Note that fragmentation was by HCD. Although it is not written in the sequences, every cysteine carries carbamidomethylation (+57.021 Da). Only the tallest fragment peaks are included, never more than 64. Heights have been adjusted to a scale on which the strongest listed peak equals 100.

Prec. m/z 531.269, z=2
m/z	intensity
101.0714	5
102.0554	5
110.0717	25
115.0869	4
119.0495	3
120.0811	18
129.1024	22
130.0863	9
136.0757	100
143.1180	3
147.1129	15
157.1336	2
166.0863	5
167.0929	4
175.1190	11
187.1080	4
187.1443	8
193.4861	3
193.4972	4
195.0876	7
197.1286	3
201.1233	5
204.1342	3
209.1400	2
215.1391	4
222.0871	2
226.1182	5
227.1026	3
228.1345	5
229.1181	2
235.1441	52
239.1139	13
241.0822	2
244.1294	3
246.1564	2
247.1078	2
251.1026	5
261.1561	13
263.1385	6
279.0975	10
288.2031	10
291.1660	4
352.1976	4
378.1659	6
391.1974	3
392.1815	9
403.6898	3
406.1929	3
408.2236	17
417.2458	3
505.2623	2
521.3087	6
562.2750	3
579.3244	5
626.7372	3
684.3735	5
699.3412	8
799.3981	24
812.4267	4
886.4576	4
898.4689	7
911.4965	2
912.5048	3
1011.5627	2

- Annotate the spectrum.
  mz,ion
147.1129,y(1)
261.1561,y(2)
408.2236,y(3)
521.3087,y(4)
684.3735,y(5)
799.3981,y(6)
898.4689,y(7)
263.1385,b(2)
378.1659,b(3)
129.1024,y(1)-H2O
130.0863,y(1)-NH3
244.1294,y(2)-NH3
391.1974,y(3)-NH3
235.1441,a(2)
251.1026,internal-DY-CO
279.0975,internal-DY
392.1815,internal-DYI
120.0811,imm(F)
136.0757,imm(Y)

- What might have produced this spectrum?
  1) YVDYIFNK	99%